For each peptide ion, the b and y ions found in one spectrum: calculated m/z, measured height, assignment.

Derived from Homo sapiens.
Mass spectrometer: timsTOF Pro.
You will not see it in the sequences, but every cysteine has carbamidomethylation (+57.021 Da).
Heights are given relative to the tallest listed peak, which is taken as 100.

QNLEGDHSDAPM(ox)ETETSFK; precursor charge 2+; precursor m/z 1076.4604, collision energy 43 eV
    1358.578;27 [y12]
    1164.492;47 [b11]
    1156.519;58 [y10]
    1085.482;55 [y9]
    1067.439;61 [b10]
    996.402;43 [b9]
    794.343;83 [b7]
    712.351;70 [y6]
    657.284;59 [b6]
    611.304;47 [y5]
    485.235;100 [b4]
    482.261;17 [y4]
    356.193;84 [b3]
    294.181;80 [y2]

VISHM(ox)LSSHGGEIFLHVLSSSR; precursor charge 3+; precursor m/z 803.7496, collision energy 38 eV
    1624.815;7 [b15]
    1158.663;7 [y10]
    1099.045;40 [y20(2+)]
    1065.515;25 [b10]
    1055.529;32 [y19(2+)]
    1045.579;15 [y9]
    1008.493;27 [b9]
    987.517;33 [b18(2+)]
    986.999;44 [y18(2+)]
    930.975;49 [b17(2+)]
    913.481;81 [y17(2+)]
    898.510;7 [y8]
    881.441;21 [b16(2+)]
    856.939;33 [y16(2+)]
    813.423;60 [y15(2+)]
    812.911;53 [b15(2+)]
    785.426;56 [y7]
    784.402;6 [b7]
    769.907;60 [y14(2+)]
    756.369;37 [b14(2+)]
    701.378;34 [y13(2+)]
    697.370;40 [b6]
    682.835;43 [b13(2+)]
    672.867;35 [y12(2+)]
    648.367;100 [y6]
    644.356;38 [y11(2+)]
    626.293;35 [b12(2+)]
    584.286;28 [b5]
    579.835;32 [y10(2+)]
    561.772;37 [b11(2+)]
    549.299;88 [y5]
    533.261;59 [b10(2+)]
    523.293;31 [y9(2+)]
    504.750;62 [b9(2+)]
    449.759;46 [y8(2+)]
    437.251;40 [b4]
    436.221;65 [b8(2+)]
    436.215;63 [y4]
    393.217;79 [y7(2+)]
    349.189;53 [b6(2+)]
    349.183;25 [y3]

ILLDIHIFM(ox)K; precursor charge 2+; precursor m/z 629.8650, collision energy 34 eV
    1145.639;8 [y9]
    1112.617;8 [b9]
    1032.555;100 [y8]
    919.471;72 [y7]
    818.513;42 [b7]
    804.444;22 [y6]
    705.429;44 [b6]
    691.360;64 [y5]
    568.370;26 [b5]
    554.301;53 [y4]
    455.286;38 [b4]
    441.217;46 [y3]
    340.259;10 [b3]
    294.148;22 [y2]
    227.175;21 [b2]

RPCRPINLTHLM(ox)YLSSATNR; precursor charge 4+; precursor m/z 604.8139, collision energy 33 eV
    1108.604;8 [b9]
    1058.494;2 [y9]
    911.458;12 [y8]
    894.473;4 [b7]
    780.430;17 [b6]
    753.395;5 [b12(2+)]
    748.395;30 [y7]
    679.877;17 [b11(2+)]
    654.822;10 [y11(2+)]
    635.311;100 [y6]
    623.335;49 [b10(2+)]
    586.292;9 [y10(2+)]
    570.293;14 [b4]
    554.806;34 [b9(2+)]
    548.279;20 [y5]
    504.282;11 [b8(2+)]
    461.247;26 [y4]
    447.740;13 [b7(2+)]
    414.192;11 [b3]
    390.210;31 [y3]
    334.176;12 [b5(2+)]
    289.162;7 [y2]
    254.161;9 [b2]

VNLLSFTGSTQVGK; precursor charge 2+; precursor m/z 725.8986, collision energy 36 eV
    1247.663;4 [b12]
    1237.679;9 [y12]
    1124.595;27 [y11]
    1020.536;21 [b10]
    1011.511;49 [y10]
    924.479;29 [y9]
    919.488;10 [b9]
    777.410;37 [y8]
    676.362;75 [y7]
    674.387;31 [b6]
    619.341;30 [y6]
    532.309;28 [y5]
    527.319;22 [b5]
    440.287;19 [b4]
    431.261;20 [y4]
    327.203;100 [b3]
    303.203;26 [y3]
    214.119;43 [b2]
    204.134;37 [y2]

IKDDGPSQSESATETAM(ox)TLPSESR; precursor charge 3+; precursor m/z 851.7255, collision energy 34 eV
    1316.596;38 [b13]
    1144.512;6 [b11]
    1108.530;38 [y10]
    1057.480;39 [b10]
    1007.483;37 [y9]
    989.949;29 [b19(2+)]
    936.445;6 [y8]
    933.407;12 [b18(2+)]
    882.883;16 [b17(2+)]
    856.886;28 [y16(2+)]
    789.410;33 [y7]
    705.332;33 [y13(2+)]
    688.362;32 [y6]
    626.314;18 [b6]
    575.278;100 [y5]
    504.245;38 [y9(2+)]
    478.226;7 [y4]
    391.194;43 [y3]
    242.186;21 [b2]

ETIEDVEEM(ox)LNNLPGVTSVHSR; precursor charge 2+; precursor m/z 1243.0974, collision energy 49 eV
    1669.833;14 [y15]
    1546.694;15 [b13]
    1319.567;26 [b11]
    1166.628;54 [y11]
    1092.440;26 [b9]
    939.501;100 [y9]
    842.448;32 [y8]
    785.426;48 [y7]
    687.320;67 [b6]
    686.358;64 [y6]
    588.251;55 [b5]
    585.310;50 [y5]
    399.210;51 [y3]

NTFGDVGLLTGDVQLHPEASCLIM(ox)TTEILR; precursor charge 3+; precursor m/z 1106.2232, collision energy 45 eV
    1571.775;58 [b29(2+)]
    1552.771;48 [y13]
    1477.752;58 [y27(2+)]
    1391.728;53 [y25(2+)]
    1352.691;25 [y11]
    1342.193;47 [y24(2+)]
    1313.683;58 [y23(2+)]
    1257.141;98 [y22(2+)]
    1200.599;58 [y21(2+)]
    1150.075;51 [y20(2+)]
    1121.564;40 [y19(2+)]
    1106.521;54 [b21(2+)]
    1064.050;55 [y18(2+)]
    1018.520;43 [b10]
    1014.516;92 [y17(2+)]
    992.544;54 [y8]
    917.473;100 [b9]
    893.945;36 [y15(2+)]
    834.423;70 [b16(2+)]
    804.389;46 [b8]
    732.425;12 [y6]
    691.305;55 [b7]
    634.283;25 [b6]
    535.215;11 [b5]

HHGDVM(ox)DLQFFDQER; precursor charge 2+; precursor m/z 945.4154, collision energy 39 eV
    1082.526;48 [y8]
    808.304;91 [b7]
    693.277;62 [b6]
    447.173;100 [b4]
    432.220;88 [y3]
    275.125;83 [b2]

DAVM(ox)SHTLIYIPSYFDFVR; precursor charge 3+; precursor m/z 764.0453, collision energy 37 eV
    1306.647;9 [y10]
    1260.629;30 [b11]
    1147.545;26 [b10]
    1052.532;48 [y17(2+)]
    1030.499;93 [y8]
    984.482;78 [b9]
    935.440;45 [b16(2+)]
    933.446;59 [y7]
    871.398;90 [b8]
    846.414;48 [y6]
    804.392;19 [b14(2+)]
    758.314;66 [b7]
    683.351;67 [y5]
    679.345;38 [b12(2+)]
    657.266;96 [b6]
    574.276;30 [b10(2+)]
    572.295;52 [y9(2+)]
    536.283;45 [y4]
    515.753;66 [y8(2+)]
    467.227;41 [y7(2+)]
    436.203;65 [b8(2+)]
    423.711;100 [y6(2+)]
    421.256;54 [y3]
    286.140;45 [b3]

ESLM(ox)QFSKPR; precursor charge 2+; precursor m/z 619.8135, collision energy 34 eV
    1022.545;28 [y8]
    909.461;98 [y7]
    762.426;100 [y6]
    752.328;61 [b6]
    634.367;60 [y5]
    487.299;34 [y4]
    400.267;57 [y3]
    330.166;30 [b3]
    217.082;99 [b2]